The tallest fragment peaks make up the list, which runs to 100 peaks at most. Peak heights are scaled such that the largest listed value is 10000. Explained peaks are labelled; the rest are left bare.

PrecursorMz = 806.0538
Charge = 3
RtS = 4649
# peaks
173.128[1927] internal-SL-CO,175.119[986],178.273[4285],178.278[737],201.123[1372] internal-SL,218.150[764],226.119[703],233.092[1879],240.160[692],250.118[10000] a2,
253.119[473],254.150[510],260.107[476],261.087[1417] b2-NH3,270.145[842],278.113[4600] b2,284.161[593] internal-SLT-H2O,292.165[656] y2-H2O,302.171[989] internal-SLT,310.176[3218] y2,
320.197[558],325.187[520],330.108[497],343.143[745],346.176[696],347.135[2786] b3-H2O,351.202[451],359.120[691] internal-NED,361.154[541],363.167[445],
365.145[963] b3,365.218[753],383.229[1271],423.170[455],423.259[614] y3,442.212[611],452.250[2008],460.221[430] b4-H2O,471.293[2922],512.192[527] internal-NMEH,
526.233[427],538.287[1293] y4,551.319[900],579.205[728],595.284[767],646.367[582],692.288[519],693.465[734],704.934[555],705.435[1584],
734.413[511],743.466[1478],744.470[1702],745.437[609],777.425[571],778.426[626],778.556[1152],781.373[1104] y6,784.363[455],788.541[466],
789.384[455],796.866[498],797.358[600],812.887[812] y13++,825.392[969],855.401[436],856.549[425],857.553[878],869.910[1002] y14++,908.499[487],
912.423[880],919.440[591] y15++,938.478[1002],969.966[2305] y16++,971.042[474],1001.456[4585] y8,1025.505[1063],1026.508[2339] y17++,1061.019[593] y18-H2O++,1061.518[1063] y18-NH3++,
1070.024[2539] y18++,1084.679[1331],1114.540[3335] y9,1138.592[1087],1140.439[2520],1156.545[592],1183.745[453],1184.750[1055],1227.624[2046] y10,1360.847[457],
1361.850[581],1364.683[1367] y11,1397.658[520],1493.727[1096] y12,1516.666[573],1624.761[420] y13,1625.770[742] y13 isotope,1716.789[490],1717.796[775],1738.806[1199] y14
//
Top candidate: NYSLTVNMEHLIGYNEDIYK, 0.99
Modifications: none | Mass error: -0.9 ppm | Matched intensity: 51% | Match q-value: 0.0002 | Protein's organism: Saccharomyces cerevisiae | Stretches of unproven order: N1-Y2, G13-Y14, N15-E16, Y19-K20

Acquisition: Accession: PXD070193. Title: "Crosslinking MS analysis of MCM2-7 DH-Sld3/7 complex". organism=Saccharomyces cerevisiae. The sample: run type: fraction series; material: purified MCM2-7 double hexamer-Sld3/Sld7 protein complex; treatment: BS3 crosslinking; dose: 5 mM BS3; extract: tryptic peptides, size exclusion enriched crosslinked peptides; fraction: SEC fraction 10. Cleavage enzyme: trypsin. Which instrument? Orbitrap Fusion Lumos.